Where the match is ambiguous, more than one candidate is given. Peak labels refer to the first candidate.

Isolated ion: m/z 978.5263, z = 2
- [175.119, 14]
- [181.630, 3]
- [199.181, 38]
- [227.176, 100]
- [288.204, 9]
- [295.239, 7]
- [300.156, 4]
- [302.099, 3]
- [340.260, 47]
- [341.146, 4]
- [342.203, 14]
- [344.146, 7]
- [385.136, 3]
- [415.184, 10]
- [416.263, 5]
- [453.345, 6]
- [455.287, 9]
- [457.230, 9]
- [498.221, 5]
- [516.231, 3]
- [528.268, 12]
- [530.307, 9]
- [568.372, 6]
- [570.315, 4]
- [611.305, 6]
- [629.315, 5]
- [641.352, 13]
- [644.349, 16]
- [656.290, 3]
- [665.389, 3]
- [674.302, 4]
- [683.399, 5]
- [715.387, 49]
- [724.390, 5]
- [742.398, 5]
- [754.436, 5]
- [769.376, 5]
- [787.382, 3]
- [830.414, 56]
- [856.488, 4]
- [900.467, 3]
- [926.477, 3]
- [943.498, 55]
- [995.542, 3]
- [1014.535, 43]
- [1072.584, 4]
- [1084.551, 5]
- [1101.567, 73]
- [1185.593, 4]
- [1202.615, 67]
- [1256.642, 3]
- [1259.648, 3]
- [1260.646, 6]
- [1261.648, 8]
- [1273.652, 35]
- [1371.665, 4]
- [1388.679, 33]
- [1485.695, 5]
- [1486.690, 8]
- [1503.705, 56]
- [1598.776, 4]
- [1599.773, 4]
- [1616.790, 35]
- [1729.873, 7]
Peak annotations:
  227.176 b2
  1101.567 y10
  1202.615 y11
  830.414 y7
  1503.705 y14
  943.498 y8
  715.387 y6
  340.260 b3
  1014.535 y9
  199.181 a2
  1273.652 y12
  1616.790 y15
  1388.679 y13
  644.349 y5
  342.203 internal-ILD
  175.119 y1
  415.184 internal-LDDA
  530.307 y4
  457.230 internal-ILDD
  288.204 y2
  455.287 internal-LILD
  1486.690 y14-NH3
  344.146 internal-LDD
  1729.873 y16
  568.372 b5
  453.345 b4
  416.263 y3
  754.436 b7
  1485.695 y14-H2O
  683.399 b6
  1599.773 y15-NH3
  1371.665 y13-NH3
  1185.593 y11-NH3
  1598.776 y15-H2O
  300.156 internal-ALD
  665.389 b6-H2O
  302.099 internal-DDA
  995.542 b10-H2O
  926.477 y8-NH3
Candidate sequences:
1. LLILDDATSALDANNQLR [confident]
Calculated mass: 1955.0324 Da
Explained intensity: 87%
Bond coverage: 16 of 17
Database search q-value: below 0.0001
Protein match: Antigen peptide transporter 1 (Tap2, G3HQS9)
Location: 639-656
Species: Cricetulus griseus
Neutral mass: 1955.038 Da
Order taken from the database: none

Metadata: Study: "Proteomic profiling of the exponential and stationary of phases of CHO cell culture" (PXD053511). Sample: Cricetulus griseus. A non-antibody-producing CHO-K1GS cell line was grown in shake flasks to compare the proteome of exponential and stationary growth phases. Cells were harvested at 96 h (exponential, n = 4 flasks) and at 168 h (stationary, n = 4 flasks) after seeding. Experimental condition: strain: CHO-K1GS (non-antibody producing); material: cell pellet; medium: CD FortiCHO with 4 mM L-glutamine; treatment: cycloheximide before harvest; dose: 100 µg/ml for 5 min; time: 96 h (exponential phase). Protease: trypsin. The peptide ions were fragmented by HCD; the mass spectrometer was Orbitrap Eclipse.